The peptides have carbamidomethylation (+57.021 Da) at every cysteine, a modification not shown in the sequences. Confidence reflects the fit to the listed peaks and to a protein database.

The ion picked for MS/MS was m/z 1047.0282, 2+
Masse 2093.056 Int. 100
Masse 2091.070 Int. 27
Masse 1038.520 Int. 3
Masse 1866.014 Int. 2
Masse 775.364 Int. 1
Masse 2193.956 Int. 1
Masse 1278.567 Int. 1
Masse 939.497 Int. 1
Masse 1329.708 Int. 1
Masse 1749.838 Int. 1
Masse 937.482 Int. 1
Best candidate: no confident match
Precursor neutral mass: 2092.042 Da

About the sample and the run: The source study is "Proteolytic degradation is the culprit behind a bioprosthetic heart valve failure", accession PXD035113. The sample is from Homo sapiens. The digestion used trypsin. MS used: maXis.